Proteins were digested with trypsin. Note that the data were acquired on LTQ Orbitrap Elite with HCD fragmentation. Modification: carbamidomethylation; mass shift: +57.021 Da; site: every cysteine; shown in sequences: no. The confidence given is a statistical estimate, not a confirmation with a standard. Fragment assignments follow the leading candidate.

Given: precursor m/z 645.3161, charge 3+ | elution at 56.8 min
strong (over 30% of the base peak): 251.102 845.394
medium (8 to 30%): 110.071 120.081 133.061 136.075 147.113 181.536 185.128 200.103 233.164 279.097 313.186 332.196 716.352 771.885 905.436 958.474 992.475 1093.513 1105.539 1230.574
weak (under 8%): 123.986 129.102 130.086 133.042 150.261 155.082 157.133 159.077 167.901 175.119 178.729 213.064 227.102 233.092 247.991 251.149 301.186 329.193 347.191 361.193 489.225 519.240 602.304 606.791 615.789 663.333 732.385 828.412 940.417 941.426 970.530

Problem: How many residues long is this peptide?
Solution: Residue count: 17.

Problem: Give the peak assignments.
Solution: 110.071 H immonium, 129.102 y1-H2O, 130.086 y1-NH3, 136.075 Y immonium, 147.113 y1, 200.103 internal AQ, 251.102 a2, 251.149 internal IH, 279.097 b2, 313.186 internal LAQ, 347.191 y3, 606.791 y11-H2O(2+), 615.789 y11(2+), 663.333 y12-H2O(2+), 732.385 y7, 771.885 y14(2+), 828.412 y15(2+), 992.475 y9, 1093.513 y10, 1230.574 y11

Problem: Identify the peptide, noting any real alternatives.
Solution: {"DYLAQIHTMESGLQAEK": "99%"}
Another precursor seems to contribute: LAFIENLCGPR/2 at m/z 645.34, with 175.119 y1, 185.128 b2, 329.193 y3, 332.196 b3, 489.225 y4, 602.304 y5, 716.352 y6, 845.394 y7, 958.474 y8, 1105.539 y9